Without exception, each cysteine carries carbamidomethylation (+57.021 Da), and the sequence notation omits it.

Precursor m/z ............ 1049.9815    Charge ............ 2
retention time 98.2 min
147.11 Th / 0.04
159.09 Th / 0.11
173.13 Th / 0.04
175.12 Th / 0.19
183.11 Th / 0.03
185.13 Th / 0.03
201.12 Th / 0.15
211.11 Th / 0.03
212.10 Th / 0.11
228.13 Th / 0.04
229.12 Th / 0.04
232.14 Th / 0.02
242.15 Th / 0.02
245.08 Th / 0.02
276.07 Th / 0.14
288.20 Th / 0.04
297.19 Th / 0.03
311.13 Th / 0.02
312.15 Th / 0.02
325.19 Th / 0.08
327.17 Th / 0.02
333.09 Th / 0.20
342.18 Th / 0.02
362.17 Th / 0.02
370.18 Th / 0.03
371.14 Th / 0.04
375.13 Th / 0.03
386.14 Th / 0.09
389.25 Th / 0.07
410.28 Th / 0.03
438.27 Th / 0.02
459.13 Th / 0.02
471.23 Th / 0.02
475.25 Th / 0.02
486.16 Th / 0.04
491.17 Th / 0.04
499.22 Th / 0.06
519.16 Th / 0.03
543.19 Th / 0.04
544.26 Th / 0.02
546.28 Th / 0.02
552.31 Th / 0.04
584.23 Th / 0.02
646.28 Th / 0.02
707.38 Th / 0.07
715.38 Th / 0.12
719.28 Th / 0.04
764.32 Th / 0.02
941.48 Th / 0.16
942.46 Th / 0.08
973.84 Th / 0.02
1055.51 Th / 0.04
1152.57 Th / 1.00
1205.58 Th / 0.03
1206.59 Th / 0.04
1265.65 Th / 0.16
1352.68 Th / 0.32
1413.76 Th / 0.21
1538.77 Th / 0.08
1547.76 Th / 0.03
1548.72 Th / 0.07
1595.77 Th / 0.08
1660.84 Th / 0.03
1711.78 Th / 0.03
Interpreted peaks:
* 159.09 = immonium W
* 175.12 = y1
* 201.12 = a2
* 211.11 = b2-H2O
* 212.10 = internal PN
* 229.12 = b2
* 276.07 = internal CD
* 288.20 = y2
* 325.19 = internal LPN
* 333.09 = internal CDG
* 371.14 = b3-H2O
* 375.13 = internal VCD
* 389.25 = y3
* 486.16 = b4-H2O
* 519.16 = internal CDGW
* 543.19 = b5-H2O
* 552.31 = y4
* 715.38 = y5
* 764.32 = internal PNPEYY
* 941.48 = y7
* 1055.51 = y8
* 1152.57 = y9
* 1265.65 = y10
* 1352.68 = y11
* 1538.77 = y12
* 1595.77 = y13
Candidate: EVCDGWSLPNPEYYTLR
P(correct): 99%
PTMs: only the fixed ones
Calculated monoisotopic mass: 2097.9466 Da
Precursor mass error: +0.9 ppm
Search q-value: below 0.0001
Source protein: Engulfment and cell motility protein 2 (ELMO2, Q96JJ3)
Residues: 36-52
Protein's organism: Homo sapiens

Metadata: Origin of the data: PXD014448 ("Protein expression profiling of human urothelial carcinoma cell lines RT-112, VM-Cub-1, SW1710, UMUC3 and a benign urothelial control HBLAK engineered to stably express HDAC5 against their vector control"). Sample: Homo sapiens. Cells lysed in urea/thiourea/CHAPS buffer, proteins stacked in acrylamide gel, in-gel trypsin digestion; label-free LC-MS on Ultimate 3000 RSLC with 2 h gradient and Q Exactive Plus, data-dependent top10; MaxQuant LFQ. Sample details: strain: SW1710; material: cultured cells; genotype: empty vector control; health: urothelial carcinoma; medium: DMEM GlutaMAX with 10% fetal calf serum. Proteolysis was carried out with trypsin. Peptide fragmentation: HCD.